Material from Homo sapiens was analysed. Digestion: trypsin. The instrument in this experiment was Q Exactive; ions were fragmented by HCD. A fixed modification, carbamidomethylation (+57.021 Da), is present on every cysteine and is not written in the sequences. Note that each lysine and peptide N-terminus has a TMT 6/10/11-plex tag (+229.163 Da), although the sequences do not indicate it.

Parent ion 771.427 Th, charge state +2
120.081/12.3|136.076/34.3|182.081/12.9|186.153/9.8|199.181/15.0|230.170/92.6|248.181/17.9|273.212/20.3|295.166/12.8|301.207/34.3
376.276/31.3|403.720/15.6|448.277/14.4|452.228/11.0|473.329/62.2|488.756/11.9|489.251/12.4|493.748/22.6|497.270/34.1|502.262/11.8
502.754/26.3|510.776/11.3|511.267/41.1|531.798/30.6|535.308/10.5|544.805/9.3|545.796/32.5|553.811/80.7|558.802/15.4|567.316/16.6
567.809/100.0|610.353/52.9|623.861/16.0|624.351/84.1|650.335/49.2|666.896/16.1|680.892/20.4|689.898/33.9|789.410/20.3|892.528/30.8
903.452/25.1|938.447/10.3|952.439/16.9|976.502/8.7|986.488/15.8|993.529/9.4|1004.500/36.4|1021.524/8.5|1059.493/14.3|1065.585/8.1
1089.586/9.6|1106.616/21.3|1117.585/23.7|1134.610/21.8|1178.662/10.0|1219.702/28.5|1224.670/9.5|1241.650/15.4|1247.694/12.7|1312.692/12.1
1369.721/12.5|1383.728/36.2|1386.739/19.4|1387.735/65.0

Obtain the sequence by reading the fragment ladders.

The precursor ion at m/z 771.427 carries charge 2+, so its neutral mass is 1540.839 Da.

Stepping through the y ions from the C-terminus, beginning from water plus a proton (19.018):
y1 182.081: +163.063 = Y
y2 295.166: +113.085 = L/I
y ion 892.528: +597.362 = an unresolved gap
y ion 1241.650: +349.122 = an unresolved gap
MH+ minus the last y ion: 300.20 = A with the terminal +229.16

b series from the N-terminal end, starting value H+ (1.007):
b1 301.207: +300.200 = A with the terminal +229.16
b2 448.277: +147.070 = F
b3 535.308: +87.031 = S
b4 650.335: +115.027 = D
b ion 1021.524: +371.189 = an unresolved gap
b ion 1134.610: +113.086 = L/I
b ion 1247.694: +113.084 = L/I
From the final b ion to the full peptide (MH+, water subtracted): 276.14 = a gap (could be L/I + Y, in either order)

What the steps support is AFSD[gap 371.189]LLLY; they leave the rest open. Leu and Ile weigh the same, so both are written L.

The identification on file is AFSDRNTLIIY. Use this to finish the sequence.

- RNT: calculated 371.192, observed 371.189
Calculated mass 1540.845 Da; observed 1540.839 Da.

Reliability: secure, 99%
Labelled peaks: 120.081 imm. F, 136.076 imm. Y, 182.081 y1, 230.170 whole tag, 273.212 a1, 295.166 y2, 301.207 b1, 403.720 b5^2+, 448.277 b2, 452.228 b6-NH3^2+, 502.262 b7-H2O^2+, 502.754 b7-NH3^2+, 511.267 b7^2+, 535.308 b3, 558.802 b8-H2O^2+, 567.809 b8^2+, 624.351 b9^2+, 650.335 b4, 680.892 b10^2+, 789.410 b5-NH3, 892.528 y7, 903.452 b6-NH3, 993.529 a7, 1004.500 b7-NH3, 1021.524 b7, 1106.616 a8, 1117.585 b8-NH3, 1134.610 b8, 1219.702 a9, 1241.650 y10, 1247.694 b9